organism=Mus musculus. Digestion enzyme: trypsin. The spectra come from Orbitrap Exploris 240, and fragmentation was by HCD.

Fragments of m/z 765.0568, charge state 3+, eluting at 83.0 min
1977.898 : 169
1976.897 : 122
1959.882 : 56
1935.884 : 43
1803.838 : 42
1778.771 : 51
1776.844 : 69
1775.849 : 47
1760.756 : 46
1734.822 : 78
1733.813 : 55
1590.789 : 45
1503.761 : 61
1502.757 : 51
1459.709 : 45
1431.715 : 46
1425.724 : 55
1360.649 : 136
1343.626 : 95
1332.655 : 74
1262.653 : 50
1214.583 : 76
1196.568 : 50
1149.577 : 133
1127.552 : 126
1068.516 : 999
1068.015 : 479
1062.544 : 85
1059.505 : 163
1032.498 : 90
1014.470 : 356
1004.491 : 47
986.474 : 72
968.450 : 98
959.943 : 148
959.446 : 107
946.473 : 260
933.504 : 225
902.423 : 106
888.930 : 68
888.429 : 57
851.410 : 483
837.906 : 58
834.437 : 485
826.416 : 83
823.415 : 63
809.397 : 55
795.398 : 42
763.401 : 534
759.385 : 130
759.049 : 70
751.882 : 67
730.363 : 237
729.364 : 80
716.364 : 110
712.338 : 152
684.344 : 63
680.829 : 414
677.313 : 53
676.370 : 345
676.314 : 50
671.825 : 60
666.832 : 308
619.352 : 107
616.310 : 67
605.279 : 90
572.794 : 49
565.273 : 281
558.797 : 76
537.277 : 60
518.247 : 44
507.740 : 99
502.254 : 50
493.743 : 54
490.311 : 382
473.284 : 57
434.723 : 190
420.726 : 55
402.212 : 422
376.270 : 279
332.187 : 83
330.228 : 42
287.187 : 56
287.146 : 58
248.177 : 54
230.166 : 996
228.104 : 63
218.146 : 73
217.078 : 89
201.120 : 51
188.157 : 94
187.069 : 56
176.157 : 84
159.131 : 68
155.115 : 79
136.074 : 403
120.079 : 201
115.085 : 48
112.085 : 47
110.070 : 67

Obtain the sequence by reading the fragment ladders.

The neutral mass calculated from the precursor m/z 765.0568 and charge 3+ is 2292.149 Da.

y series, C-terminal end first, starting from the mass of water plus a proton (19.018):
y1 376.270: +357.252 = K(+229.16)
y2 490.311: +114.041 = N
y3 619.352: +129.041 = E
y4 676.370: +57.018 = G
y5 763.401: +87.031 = S
y6 834.437: +71.036 = A
y7 933.504: +99.067 = V
y8 1062.544: +129.040 = E
y9 1149.577: +87.033 = S
y10 1262.653: +113.076 = L/I
y11 1425.724: +163.071 = Y
From the last y ion up to MH+: 867.43 = a gap, not read here

From a start of one proton (1.007), the b ions read from the N-terminal end:
b1 287.187: +286.180 = G with the terminal +229.16
b2 402.212: +115.025 = D
b3 565.273: +163.061 = Y
b4 712.338: +147.065 = F
b ion 1360.649: +648.311 = a gap, not read here
b ion 1459.709: +99.060 = V
b ion 1803.838: +344.129 = a gap, not read here
MH+ less water exceeds the last b ion by 471.31, corresponding to a gap that fits K(+229.16) + N (order open)

Across the two ladders, b 712.338 to the complement of y 1425.724: 156.10 = R

The matched peptide is [+229.1629]-GDYFRYLSEVASGENK[+229.1629], calculated mass 2292.179 Da. Telling L from I takes more than these masses.

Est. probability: 99%
Assignments:
112.09 Imm-R-NH3
120.08 Imm-F
136.07 Imm-Y
187.07 internal GE
201.12 internal LS
217.08 internal SE
230.17 intact tag
287.19 b1
376.27 y1
402.21 b2
434.72 b5 2+
473.28 y2-NH3
490.31 y2
507.74 b6-NH3 2+
537.28 a3
565.27 b3
572.79 b7 2+
616.31 b8 2+
619.35 y3
671.83 b9-H2O 2+
676.37 y4
680.83 b9 2+
684.34 a4
712.34 b4
730.36 b10 2+
759.05 p-H2O 3+
759.39 p-NH3 3+
763.40 y5
809.40 b12 2+
834.44 y6
837.91 b13 2+
851.41 b5-NH3
902.42 b14 2+
933.50 y7
946.47 y14 2+
959.45 b15 2+
959.94 b15 2+ isotope
1014.47 b6-NH3
1062.54 y8
1127.55 b7-NH3
1149.58 y9
1214.58 b8-NH3
1262.65 y10
1332.66 a9
1343.63 b9-NH3
1360.65 b9
1425.72 y11
1431.72 a10
1459.71 b10
1775.85 a14
1776.84 a14 isotope
1803.84 b14